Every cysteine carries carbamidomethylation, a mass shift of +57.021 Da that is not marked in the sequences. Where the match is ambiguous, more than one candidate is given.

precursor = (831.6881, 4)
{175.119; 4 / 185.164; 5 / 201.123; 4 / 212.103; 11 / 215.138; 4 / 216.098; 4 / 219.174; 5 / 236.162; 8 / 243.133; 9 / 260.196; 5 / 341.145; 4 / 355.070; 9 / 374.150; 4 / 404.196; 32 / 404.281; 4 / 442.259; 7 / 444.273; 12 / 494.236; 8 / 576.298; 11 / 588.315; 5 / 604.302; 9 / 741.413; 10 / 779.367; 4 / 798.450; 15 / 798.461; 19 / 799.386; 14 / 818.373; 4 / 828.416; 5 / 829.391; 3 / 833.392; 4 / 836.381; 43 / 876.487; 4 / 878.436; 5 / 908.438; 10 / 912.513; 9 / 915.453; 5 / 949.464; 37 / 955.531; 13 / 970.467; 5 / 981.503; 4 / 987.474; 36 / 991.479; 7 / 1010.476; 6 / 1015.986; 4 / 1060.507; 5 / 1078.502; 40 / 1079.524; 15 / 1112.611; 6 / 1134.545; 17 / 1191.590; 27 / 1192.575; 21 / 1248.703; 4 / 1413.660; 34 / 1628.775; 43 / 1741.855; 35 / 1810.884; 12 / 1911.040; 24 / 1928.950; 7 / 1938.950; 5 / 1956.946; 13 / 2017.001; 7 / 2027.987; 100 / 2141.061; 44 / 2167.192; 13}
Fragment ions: 404.20 [y3]; 588.32 [y5]; 798.45 [y7]; 799.39 [b7]; 876.49 [y15++]; 878.44 [b8-H2O]; 955.53 [y17++]; 1010.48 [b9]; 1248.70 [y11]; 2167.19 [y20]
Candidates:
- LKGCPNEPNFGSLSALVYQHSIIPLALPCK, fairly confident
Elemental formula: C150H239N39O42S2
Monoisotopic mass: 3322.7206 Da
Explained intensity: 12%
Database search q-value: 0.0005
Source protein: Tensin-1 (TNS1, Q9HBL0)
Location: 1642-1671
Measured neutral mass: 3322.723 Da
Residues whose order the peaks leave open: L1-E7, P8-N9, G11-L13, S14-A15, L16-Q19, H20-I23, P24-L25, A26-L27, P28-K30

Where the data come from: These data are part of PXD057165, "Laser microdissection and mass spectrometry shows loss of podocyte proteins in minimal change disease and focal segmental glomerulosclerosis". Sampled organism(s): Homo sapiens. Observational proteomic study comparing podocyte proteins in laser-microdissected glomeruli from kidney biopsies of adults with minimal change disease and primary focal segmental glomerulosclerosis against membranous nephropathy (proteinuric control) and time-zero kidney transplant biopsies (nonproteinuric control). Each case was processed and analysed separately by label-free LC-MS/MS. Recorded for this sample: material: kidney glomeruli (laser-microdissected, FFPE biopsy); clinical group: membranous nephropathy. Peptides were produced with trypsin as the protease. Note that the instrument was Q Exactive.